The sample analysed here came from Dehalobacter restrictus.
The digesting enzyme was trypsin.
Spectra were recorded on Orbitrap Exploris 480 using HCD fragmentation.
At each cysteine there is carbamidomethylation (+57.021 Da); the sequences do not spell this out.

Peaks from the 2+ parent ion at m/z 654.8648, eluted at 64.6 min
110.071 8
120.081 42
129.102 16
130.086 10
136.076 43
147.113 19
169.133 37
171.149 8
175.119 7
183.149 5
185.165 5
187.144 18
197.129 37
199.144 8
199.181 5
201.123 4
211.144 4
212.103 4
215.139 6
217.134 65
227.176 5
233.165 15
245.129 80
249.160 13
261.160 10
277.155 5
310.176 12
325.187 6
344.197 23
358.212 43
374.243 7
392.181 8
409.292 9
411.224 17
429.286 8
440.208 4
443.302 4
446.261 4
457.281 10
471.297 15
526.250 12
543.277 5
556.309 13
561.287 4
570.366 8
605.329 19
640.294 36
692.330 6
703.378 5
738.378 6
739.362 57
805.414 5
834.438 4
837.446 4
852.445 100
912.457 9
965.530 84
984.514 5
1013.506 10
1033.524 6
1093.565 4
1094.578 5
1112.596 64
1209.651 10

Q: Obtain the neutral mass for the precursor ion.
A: 1307.715 Da [(m/z − 1.00728) × 2].

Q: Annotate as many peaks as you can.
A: imm. F at 120.081, y1-H2O at 129.102, y1-NH3 at 130.086, imm. Y at 136.076, y1 at 147.113, a2 at 169.133, b2 at 197.129, internal IL-CO at 199.181, internal PF-CO at 217.134, internal IL at 227.176, internal FI-CO at 233.165, internal PF at 245.129, internal FI at 261.160, y2 at 310.176, b3 at 344.197, internal PFI at 358.212, internal FIL at 374.243, y3 at 411.224, a4 at 429.286, b4 at 457.281, internal PFIL at 471.297, y4 at 526.250, b5 at 570.366, y10²⁺ at 605.329, y5 at 640.294, y6 at 739.362, y7-H2O at 834.438, y7 at 852.445, y8 at 965.530, y9-H2O at 1094.578, y9 at 1112.596, y10 at 1209.651

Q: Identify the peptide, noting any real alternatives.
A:
1. VPFILVNDTYK [very high]

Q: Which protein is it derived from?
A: 2,3-bisphosphoglycerate-independent phosphoglycerate mutase (gpmI, A0A857DNW6), residues 469 to 479.

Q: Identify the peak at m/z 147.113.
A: m/z 147.113 represents y1, namely the last residue (K), charge 1+.

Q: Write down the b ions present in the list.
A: b2, b3, b4 and b5.

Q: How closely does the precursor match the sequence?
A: The computed m/z is 654.8635; the error is therefore +1.9 ppm.